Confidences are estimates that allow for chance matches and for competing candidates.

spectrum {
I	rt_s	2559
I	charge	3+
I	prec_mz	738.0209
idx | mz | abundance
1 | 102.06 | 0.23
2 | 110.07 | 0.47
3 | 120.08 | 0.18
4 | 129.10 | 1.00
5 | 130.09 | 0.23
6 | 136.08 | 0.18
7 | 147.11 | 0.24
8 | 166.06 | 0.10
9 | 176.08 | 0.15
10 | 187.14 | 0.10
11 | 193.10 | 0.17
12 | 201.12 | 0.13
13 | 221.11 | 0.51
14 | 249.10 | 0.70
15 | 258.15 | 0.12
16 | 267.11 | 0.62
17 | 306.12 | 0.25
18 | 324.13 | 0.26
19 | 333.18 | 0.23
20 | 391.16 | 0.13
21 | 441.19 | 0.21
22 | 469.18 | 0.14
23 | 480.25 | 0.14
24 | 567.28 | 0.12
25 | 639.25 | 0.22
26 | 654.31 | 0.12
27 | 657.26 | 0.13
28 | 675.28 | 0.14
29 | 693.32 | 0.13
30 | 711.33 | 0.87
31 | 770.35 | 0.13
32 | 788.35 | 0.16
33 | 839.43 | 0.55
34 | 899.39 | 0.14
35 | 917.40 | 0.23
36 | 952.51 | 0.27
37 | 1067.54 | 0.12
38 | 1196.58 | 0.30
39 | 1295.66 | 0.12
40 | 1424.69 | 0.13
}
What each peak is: y1 at 147.11 | y3 at 333.18 | y4 at 480.25 | y5 at 567.28 | y6 at 654.31 | y7 at 711.33 | y8 at 839.43 | y9 at 952.51 | y10 at 1067.54 | y11 at 1196.58 | y12 at 1295.66 | y13 at 1424.69 | b2 at 267.11 | b3 at 324.13 | b6 at 675.28 | b7 at 788.35 | b8 at 917.40 | y1-H2O at 129.10 | y1-NH3 at 130.09 | y2-H2O at 258.15 | y7-H2O at 693.32 | b2-H2O at 249.10 | b3-H2O at 306.12 | b4-H2O at 469.18 | b6-H2O at 657.26 | b7-H2O at 770.35 | b8-H2O at 899.39 | a1 at 102.06 | H immonium at 110.07 | F immonium at 120.08 | Y immonium at 136.08
Candidate: EHGYSTIEVEDLKGSSFGEK, 99%
Modifications: none; Mass error: +3.5 ppm; Bonds covered: 15 of 19; Residues whose order the peaks leave open: E1-H2, Y4-T6, G18-E19

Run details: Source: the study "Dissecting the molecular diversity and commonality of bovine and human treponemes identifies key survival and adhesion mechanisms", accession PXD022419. Recorded for this sample: material: cell pellet. The enzyme used for digestion was trypsin. The peptides were measured on Q Exactive.